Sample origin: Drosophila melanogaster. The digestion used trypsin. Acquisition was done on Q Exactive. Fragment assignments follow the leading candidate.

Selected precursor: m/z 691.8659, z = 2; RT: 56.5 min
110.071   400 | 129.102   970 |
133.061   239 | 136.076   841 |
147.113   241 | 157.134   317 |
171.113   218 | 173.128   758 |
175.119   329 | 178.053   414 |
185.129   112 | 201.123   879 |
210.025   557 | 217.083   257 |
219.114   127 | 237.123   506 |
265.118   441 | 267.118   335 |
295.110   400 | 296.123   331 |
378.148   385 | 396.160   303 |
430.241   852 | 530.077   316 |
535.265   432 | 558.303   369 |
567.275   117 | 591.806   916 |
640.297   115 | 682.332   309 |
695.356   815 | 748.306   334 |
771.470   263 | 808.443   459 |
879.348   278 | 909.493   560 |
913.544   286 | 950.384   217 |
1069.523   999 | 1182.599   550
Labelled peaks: 1069.523 -> y9+ | 591.806 -> y10++ | 201.123 -> b2+ | 430.241 -> y4+ | 695.356 -> y6+ | 173.128 -> a2+ | 909.493 -> y8+ | 1182.599 -> y10+ | 808.443 -> y7+ | 535.265 -> y9++ | 110.071 -> imm(H) | 558.303 -> y5+ | 175.119 -> y1+
Potential peptides:
* TVIC(+57.02)TIHQPSAR (0.99)
Formula: C58H99N19O18S; Intensity explained: 47%; Precursor neutral mass: 1381.717 Da